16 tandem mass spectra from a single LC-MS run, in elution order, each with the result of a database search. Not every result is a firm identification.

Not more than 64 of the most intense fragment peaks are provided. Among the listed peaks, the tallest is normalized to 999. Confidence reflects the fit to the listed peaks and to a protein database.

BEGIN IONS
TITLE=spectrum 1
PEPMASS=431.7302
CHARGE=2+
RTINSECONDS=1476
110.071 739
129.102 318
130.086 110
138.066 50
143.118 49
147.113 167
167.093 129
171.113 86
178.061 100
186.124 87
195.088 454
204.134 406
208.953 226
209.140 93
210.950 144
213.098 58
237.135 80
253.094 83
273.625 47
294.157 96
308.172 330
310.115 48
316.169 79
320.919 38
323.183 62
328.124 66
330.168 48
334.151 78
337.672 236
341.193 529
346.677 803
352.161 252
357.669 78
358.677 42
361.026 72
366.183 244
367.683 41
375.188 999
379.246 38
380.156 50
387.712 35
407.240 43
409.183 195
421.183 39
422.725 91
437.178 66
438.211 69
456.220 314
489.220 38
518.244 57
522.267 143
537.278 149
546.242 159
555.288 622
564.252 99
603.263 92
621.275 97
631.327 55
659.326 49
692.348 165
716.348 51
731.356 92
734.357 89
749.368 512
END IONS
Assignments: immonium H at 110.07, y2 at 204.13, int GHL at 308.17, y1-H2O at 129.10, b3 at 352.16, b4 at 409.18, y1 at 147.11, b5 at 546.24, y1-NH3 at 130.09, int HVG at 294.16, prec-H2O++ at 422.73, y2-H2O at 186.12, b2 at 253.09, b3-H2O at 334.15, a5 at 518.24, a6 at 631.33, b7 at 716.35, b6 at 659.33, b6++ at 330.17, b5++ at 273.63, int VGHL at 407.24, b7++ at 358.68
Shortlist:
- DHVGHLGK 0.70

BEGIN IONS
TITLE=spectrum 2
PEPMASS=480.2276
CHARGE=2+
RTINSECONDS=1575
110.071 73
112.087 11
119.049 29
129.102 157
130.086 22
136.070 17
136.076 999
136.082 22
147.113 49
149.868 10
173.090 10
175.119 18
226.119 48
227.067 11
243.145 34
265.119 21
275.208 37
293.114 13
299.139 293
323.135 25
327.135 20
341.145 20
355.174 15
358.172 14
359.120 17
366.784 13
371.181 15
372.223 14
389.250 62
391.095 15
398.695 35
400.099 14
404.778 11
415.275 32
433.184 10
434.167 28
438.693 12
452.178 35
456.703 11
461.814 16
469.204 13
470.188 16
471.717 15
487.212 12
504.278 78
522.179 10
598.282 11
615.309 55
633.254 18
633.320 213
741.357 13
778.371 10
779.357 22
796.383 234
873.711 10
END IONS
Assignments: immonium Y at 136.08, a2 at 299.14, y6 at 796.38, y5 at 633.32, y1-H2O at 129.10, y4 at 504.28, y5-H2O at 615.31, y1 at 147.11, y6++ at 398.70, int KN at 243.15, y6-NH3 at 779.36, y1-NH3 at 130.09, int YE-CO at 265.12, b5-NH3++ at 341.15, b2 at 327.14, prec-NH3++ at 471.72, y3-H2O at 358.17, int YE at 293.11, int EKND at 487.21, y6-H2O at 778.37
Shortlist:
- YYEKNDK 0.65

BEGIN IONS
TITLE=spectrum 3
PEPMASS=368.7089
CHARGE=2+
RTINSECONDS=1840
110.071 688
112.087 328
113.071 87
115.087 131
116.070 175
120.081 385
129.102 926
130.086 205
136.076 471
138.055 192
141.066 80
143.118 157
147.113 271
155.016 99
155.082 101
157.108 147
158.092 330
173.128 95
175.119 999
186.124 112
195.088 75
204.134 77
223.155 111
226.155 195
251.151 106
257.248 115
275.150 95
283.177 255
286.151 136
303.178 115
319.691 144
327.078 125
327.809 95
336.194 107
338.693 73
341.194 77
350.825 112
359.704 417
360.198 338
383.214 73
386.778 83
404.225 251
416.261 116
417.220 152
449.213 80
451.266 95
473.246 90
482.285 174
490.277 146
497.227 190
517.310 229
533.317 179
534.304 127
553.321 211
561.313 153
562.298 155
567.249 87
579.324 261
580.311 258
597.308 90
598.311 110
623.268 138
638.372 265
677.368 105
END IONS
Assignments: no assignments
Shortlist: none found

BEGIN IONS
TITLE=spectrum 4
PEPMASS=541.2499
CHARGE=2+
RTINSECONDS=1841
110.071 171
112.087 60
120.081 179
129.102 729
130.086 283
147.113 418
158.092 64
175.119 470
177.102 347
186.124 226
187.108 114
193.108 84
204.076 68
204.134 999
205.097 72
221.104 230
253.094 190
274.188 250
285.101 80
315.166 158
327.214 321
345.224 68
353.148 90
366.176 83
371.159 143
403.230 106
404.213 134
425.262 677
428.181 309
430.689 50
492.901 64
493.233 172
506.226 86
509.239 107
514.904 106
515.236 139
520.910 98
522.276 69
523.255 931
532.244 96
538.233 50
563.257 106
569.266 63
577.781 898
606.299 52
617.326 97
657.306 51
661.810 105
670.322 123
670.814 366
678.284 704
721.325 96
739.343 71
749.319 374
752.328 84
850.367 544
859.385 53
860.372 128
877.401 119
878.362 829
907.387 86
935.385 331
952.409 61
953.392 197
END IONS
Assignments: no assignments
Shortlist: unidentified

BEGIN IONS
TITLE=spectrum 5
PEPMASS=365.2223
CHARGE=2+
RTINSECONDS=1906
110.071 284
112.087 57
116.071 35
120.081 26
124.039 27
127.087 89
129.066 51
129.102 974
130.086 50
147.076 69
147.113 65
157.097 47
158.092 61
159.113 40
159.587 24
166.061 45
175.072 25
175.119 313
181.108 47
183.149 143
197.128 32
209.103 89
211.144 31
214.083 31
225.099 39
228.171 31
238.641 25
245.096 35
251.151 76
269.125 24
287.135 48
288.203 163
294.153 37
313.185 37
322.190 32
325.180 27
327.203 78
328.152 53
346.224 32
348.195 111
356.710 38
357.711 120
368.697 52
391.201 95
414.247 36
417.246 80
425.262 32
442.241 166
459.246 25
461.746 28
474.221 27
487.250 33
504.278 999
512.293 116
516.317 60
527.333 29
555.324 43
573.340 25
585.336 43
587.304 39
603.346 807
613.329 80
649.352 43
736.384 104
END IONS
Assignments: no assignments
Shortlist: no confident match

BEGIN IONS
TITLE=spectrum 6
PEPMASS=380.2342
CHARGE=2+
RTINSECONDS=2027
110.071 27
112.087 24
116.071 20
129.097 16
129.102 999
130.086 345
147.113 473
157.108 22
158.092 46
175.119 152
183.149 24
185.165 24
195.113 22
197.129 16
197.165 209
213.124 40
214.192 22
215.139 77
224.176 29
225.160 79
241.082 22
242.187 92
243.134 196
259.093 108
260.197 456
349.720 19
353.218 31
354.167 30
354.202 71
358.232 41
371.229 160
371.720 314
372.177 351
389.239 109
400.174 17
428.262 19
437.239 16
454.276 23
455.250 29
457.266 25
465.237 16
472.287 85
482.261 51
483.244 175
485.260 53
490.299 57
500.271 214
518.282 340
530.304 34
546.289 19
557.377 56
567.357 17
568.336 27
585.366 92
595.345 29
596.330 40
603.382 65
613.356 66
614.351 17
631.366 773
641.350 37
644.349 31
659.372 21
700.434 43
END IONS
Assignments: a2 at 129.10, y1 at 147.11, y2 at 260.20, y1-NH3 at 130.09, prec-NH3++ at 371.72, b5 at 500.27, int EL at 243.13, b4 at 371.23, y3 at 389.24, a3 at 242.19, y5-H2O at 585.37, int LT at 215.14, b6 at 613.36, b5-H2O at 482.26, b4-H2O at 353.22, b6-H2O at 595.35, int LTEL at 457.27, int LT-H2O at 197.13
Shortlist:
- VGLTELK 0.30
- SILGEIK 0.10

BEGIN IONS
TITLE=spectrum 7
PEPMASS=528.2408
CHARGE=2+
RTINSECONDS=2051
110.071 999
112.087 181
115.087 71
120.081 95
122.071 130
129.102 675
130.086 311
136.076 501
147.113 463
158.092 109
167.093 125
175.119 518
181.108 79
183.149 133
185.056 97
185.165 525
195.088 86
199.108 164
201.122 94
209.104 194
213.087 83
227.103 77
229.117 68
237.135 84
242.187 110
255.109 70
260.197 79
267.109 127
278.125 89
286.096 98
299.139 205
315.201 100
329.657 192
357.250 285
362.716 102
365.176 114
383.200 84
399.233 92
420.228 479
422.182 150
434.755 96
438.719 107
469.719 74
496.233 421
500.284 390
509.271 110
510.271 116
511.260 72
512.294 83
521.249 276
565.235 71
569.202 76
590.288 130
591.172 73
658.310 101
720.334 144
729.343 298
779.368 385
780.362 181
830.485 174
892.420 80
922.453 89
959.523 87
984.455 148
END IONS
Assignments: immonium H at 110.07, y1 at 175.12, immonium Y at 136.08, y6 at 729.34, y4 at 521.25, a2 at 299.14, y5++ at 329.66, immonium R-NH3 at 112.09, y3 at 422.18, y6++ at 365.18, y1-NH3 at 158.09, y5 at 658.31
Shortlist:
- YYAHVSC[Carbamidomethyl]R 0.95
Chemical formula: C46H66N14O13S | Calculated monoisotopic mass: 1054.4654 Da | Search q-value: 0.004

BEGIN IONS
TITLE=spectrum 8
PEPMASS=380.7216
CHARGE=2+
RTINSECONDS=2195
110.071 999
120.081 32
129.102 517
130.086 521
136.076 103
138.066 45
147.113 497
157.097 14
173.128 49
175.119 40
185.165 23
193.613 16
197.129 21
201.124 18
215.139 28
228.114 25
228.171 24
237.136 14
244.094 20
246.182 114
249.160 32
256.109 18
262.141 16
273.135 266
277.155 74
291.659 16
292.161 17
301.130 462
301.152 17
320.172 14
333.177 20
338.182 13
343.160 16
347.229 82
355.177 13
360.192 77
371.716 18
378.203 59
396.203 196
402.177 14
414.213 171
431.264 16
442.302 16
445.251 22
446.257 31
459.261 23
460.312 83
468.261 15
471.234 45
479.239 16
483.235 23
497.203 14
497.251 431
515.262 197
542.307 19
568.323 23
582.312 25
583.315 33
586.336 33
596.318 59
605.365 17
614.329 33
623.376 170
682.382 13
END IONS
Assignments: no assignments
Shortlist: unassigned

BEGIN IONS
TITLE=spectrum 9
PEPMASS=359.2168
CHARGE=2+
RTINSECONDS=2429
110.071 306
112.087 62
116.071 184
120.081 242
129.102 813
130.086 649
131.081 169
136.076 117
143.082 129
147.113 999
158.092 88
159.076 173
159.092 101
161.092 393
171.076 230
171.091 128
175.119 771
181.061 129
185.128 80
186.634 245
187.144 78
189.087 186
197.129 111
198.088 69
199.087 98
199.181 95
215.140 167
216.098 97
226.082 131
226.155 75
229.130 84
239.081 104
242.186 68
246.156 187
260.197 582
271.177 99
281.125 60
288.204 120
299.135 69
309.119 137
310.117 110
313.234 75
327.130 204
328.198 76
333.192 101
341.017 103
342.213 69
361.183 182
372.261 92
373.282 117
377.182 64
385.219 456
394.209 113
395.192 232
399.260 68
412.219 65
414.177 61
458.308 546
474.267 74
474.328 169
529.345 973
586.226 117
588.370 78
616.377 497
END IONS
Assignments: y5 at 529.35, y1 at 175.12, y4 at 458.31, y6 at 616.38, a2 at 161.09, b2-H2O at 171.08, b2 at 189.09, y2 at 288.20, y2-NH3 at 271.18, int SAG at 216.10, y1-NH3 at 158.09, int SAG-H2O at 198.09, b4-H2O at 299.14, b5-H2O at 412.22, immonium R-NH3 at 112.09
Shortlist:
- TSAGLIR 0.90
Chemical formula: C30H56N10O10 | Calculated monoisotopic mass: 716.4181 Da | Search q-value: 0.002

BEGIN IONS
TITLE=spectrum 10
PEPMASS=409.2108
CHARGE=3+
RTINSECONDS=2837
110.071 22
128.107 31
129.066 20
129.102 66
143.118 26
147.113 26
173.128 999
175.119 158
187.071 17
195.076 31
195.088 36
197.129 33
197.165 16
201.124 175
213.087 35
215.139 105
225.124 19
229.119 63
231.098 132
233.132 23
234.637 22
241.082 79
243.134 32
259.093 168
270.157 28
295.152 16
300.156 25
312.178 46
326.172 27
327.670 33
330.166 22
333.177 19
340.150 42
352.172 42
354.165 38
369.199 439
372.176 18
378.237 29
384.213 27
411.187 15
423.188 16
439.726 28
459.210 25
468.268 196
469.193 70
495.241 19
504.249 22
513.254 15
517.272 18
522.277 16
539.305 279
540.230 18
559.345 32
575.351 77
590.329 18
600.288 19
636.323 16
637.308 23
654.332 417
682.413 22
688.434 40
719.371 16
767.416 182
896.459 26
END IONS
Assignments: y6 at 654.33, y7 at 767.42, y1 at 175.12, int ELE-H2O at 354.17, y6++ at 327.67, y8-H2O++ at 439.73, y7++ at 384.21, y8 at 896.46, b4 at 459.21, y6-NH3 at 637.31, b3 at 330.17, immonium H at 110.07, int ELE at 372.18, y5 at 517.27, y6-H2O at 636.32
Shortlist:
- SELELHAAEAR 0.15
- SELEHLAAEAR 0.10

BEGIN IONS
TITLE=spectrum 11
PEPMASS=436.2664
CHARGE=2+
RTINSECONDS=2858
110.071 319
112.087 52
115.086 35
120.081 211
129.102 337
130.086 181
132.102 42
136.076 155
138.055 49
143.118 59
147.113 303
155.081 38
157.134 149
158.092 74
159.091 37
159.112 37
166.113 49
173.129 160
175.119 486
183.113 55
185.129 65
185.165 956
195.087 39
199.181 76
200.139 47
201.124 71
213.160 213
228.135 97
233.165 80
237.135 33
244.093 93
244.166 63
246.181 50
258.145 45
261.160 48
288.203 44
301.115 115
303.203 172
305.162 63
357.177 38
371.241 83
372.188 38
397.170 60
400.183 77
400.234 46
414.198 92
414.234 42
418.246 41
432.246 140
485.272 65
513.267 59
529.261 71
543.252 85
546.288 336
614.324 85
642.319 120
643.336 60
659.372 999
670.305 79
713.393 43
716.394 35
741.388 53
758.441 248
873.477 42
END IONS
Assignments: y6 at 659.37, a2 at 185.17, y1-H2O at 129.10, y5 at 546.29, y1 at 147.11, y7 at 758.44, b2 at 213.16, y1-NH3 at 130.09, y3 at 303.20, int EN at 244.09, int ENVG at 400.18, y5-NH3 at 529.26, int LEN at 357.18
Shortlist:
- IVLENVGK 0.60
- IVDQLGVK 0.15
- IVLNEVGK 0.05

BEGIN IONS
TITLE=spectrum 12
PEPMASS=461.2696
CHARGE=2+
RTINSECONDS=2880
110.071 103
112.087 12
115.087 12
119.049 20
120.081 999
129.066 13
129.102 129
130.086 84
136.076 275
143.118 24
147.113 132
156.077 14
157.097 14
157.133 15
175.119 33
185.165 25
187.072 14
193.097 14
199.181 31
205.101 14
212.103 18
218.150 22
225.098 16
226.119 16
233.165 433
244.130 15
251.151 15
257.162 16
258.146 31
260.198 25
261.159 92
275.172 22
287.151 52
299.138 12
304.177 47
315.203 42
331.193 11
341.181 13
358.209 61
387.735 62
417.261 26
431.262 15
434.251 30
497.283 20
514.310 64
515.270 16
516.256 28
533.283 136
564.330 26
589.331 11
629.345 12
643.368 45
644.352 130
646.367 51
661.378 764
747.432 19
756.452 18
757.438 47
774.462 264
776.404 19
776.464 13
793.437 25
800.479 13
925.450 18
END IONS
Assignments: immonium F at 120.08, b5 at 661.38, a2 at 233.17, y6 at 774.46, y1 at 147.11, b5-NH3 at 644.35, y1-H2O at 129.10, b2 at 261.16, y1-NH3 at 130.09, y6++ at 387.74, y6-NH3 at 757.44, b5-H2O at 643.37, b3 at 417.26, b4-NH3++ at 257.16, int RIMN at 515.27, y2-NH3 at 244.13, immonium R-NH3 at 112.09, b5++ at 331.19
Shortlist:
- FLRIMNK 0.65

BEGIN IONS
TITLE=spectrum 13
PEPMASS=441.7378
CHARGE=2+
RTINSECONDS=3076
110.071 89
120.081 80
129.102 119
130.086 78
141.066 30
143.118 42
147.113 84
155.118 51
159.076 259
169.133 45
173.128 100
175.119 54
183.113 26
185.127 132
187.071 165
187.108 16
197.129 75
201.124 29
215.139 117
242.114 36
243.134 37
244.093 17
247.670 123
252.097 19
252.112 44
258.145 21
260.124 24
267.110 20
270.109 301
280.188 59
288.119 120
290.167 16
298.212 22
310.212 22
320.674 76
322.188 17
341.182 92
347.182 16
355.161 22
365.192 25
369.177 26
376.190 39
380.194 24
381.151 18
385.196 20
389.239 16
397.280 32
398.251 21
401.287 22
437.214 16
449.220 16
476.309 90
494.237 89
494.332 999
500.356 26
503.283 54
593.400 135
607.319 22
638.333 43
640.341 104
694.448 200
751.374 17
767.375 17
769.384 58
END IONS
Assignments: y1-H2O at 129.10, a2 at 215.14, y5 at 640.34, immonium H at 110.07, b4 at 494.24, y1 at 147.11, y1-NH3 at 130.09, y5++ at 320.67, y6 at 769.38, y4 at 503.28, y6-H2O++ at 376.19, b2 at 243.13, b3 at 380.19, b5 at 607.32, y2-H2O at 258.15, y6++ at 385.20, y6-H2O at 751.37, y3 at 389.24
Shortlist:
- LEHNIEK 0.40
- ELHNIEK 0.20

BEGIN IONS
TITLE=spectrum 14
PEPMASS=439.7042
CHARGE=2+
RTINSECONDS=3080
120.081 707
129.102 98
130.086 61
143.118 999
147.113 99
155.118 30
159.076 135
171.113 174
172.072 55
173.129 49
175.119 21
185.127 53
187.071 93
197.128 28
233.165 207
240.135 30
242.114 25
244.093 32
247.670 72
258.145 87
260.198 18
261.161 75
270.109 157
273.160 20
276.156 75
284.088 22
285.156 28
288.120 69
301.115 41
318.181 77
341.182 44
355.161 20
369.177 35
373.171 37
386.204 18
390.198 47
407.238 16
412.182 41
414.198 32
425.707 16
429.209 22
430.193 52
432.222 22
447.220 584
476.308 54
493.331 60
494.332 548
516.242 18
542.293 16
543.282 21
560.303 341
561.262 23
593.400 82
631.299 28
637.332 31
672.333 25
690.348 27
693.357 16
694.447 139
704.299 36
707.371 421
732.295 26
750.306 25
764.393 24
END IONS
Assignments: y4 at 447.22, y1 at 147.11, y1-H2O at 129.10, y3 at 318.18, y2 at 261.16, y1-NH3 at 130.09, y4-NH3 at 430.19, b5-NH3++ at 301.12, a6 at 704.30, b6 at 732.30, y6-NH3 at 672.33, y4-H2O at 429.21
Shortlist:
- [Acetyl]-M[Oxidation]NKEGNK 0.40

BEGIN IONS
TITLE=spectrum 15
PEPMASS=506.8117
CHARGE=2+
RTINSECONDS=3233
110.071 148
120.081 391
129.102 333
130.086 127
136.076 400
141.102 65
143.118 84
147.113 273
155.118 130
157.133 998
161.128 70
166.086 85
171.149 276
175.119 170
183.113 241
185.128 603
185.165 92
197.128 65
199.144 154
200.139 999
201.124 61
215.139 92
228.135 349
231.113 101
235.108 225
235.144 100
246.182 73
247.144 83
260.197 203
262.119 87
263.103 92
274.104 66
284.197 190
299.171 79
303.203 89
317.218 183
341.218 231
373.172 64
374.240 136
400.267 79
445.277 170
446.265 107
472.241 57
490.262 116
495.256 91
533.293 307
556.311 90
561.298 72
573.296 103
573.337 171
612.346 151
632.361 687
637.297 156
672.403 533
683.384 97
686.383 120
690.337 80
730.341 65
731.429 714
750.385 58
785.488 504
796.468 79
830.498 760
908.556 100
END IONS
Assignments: a2 at 157.13, b2 at 185.13, y1-H2O at 129.10, y1 at 147.11, y2 at 260.20, y3 at 374.24, y1-NH3 at 130.09
Shortlist:
- ALPQKTNLK 0.60

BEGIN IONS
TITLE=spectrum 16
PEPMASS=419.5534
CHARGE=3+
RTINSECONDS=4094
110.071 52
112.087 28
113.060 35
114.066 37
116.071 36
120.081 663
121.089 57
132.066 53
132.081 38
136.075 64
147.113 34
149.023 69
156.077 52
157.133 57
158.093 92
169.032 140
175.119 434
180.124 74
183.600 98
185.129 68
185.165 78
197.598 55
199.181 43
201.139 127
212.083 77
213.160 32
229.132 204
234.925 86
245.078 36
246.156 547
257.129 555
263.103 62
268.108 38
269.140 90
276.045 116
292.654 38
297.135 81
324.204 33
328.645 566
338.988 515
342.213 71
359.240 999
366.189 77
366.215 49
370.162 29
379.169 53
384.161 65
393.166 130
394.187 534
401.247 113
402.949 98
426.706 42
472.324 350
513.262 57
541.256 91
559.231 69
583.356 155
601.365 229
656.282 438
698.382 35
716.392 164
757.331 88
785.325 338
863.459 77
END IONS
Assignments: y3 at 359.24, y2 at 246.16, b5 at 656.28, y1 at 175.12, y4 at 472.32, b6 at 785.33, y5 at 601.37, y2-NH3 at 229.13, y5-H2O at 583.36, y1-NH3 at 158.09, a6 at 757.33, y3++ at 180.12, y3-NH3 at 342.21, immonium R-NH3 at 112.09
Shortlist:
- [Gln->pyro-Glu]-QLWNMELLAR 0.45
- [Gln->pyro-Glu]-QLWNMLELAR 0.10

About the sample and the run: Proteins were digested with trypsin. Acquired on Orbitrap Exploris 480 with HCD.